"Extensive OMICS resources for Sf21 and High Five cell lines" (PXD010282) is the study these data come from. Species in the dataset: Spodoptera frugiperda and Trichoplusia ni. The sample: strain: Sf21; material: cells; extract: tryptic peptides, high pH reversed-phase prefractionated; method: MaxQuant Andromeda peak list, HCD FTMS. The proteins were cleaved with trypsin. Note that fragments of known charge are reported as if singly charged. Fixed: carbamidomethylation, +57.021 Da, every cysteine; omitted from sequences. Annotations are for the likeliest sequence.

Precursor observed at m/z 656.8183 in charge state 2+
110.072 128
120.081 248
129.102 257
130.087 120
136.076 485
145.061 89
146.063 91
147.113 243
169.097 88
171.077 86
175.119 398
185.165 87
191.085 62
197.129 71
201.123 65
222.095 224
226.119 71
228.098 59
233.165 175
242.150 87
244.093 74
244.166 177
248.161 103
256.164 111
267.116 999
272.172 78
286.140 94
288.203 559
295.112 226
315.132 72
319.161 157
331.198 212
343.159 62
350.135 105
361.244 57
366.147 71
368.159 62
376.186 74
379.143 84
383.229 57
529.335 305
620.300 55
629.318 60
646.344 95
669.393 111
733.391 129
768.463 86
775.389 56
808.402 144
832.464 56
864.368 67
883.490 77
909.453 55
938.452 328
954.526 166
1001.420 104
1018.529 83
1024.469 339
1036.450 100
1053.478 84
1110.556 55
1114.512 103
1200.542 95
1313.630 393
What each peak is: {"129.102": "y1-H2O", "130.087": "y1-NH3", "136.076": "imm(Y)", "147.113": "y1", "248.161": "y2", "267.116": "a2", "286.140": "int. ADV", "295.112": "b2", "343.159": "int. ADVG", "350.135": "int. YAD", "361.244": "y3", "366.147": "b3", "383.229": "int. PAIT", "529.335": "y5", "669.393": "y7-CH4SO", "733.391": "y7", "768.463": "y8-CH4SO", "832.464": "y8", "883.490": "y9-CH4SO", "954.526": "y10-CH4SO", "1018.529": "y10"}
Candidates:
1. MYADVGM(+15.99)PAITK - 0.99
Modifications: oxidation on M7; Molecular formula: C57H93N13O18S2; Monoisotopic mass: 1311.6203 Da; Matched intensity: 40%; Bond coverage: 8 of 11; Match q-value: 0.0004; Residues whose order the peaks leave open: M1-Y2, G6-M7, P8-A9